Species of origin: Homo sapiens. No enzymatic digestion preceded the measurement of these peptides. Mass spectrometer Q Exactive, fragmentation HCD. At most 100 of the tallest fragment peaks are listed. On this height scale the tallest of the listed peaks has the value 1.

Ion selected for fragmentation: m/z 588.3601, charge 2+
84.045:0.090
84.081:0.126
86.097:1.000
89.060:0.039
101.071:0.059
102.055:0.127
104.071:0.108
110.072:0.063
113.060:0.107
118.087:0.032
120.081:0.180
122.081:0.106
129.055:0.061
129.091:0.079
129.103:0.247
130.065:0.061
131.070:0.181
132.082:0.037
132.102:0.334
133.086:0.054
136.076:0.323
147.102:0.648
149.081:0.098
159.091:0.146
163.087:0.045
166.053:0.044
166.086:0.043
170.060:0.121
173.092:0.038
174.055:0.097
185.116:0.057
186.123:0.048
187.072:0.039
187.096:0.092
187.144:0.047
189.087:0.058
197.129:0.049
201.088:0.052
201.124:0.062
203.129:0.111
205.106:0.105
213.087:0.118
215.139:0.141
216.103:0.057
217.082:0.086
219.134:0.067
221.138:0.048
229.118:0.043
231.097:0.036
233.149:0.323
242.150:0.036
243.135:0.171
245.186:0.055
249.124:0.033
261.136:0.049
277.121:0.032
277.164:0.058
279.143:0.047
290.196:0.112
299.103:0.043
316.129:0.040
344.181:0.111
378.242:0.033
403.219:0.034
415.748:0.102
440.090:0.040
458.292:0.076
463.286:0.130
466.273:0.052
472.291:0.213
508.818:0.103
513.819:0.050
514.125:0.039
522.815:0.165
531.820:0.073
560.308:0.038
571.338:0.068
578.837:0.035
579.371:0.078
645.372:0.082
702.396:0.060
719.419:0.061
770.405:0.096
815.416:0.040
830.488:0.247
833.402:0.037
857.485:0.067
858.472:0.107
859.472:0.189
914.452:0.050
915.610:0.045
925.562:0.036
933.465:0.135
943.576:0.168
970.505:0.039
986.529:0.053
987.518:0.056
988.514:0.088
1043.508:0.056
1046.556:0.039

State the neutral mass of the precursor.
In daltons, 1174.706, from (m/z − 1.00728) × 2.

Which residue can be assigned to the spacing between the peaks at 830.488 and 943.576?
The residue matching the gap of 113.088 is leucine or isoleucine (L/I), residue mass 113.084.

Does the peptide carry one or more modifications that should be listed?
Negative.

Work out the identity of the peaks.
132.102 y1; 233.149 y2; 277.121 b2; 645.372 b5; 702.396 b6; 830.488 b7; 415.748 b7 2+; 943.576 b8; 472.291 b8 2+; 522.815 b9 2+; 215.139 y2-H2O; 925.562 b8-H2O; 463.286 b8-H2O 2+; 249.124 a2; 84.045 imm. E-H2O; 84.081 imm. K-NH3; 86.097 imm. L/I; 102.055 imm. E; 120.081 imm. F

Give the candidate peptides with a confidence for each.
FERVLGKITL
Confidence in the match: 0.99
Runners-up: none

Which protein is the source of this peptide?
Acyl-coenzyme A thioesterase 13 (ACOT13, Q9NPJ3), residues 21 to 30.

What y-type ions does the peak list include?
y1 and y2.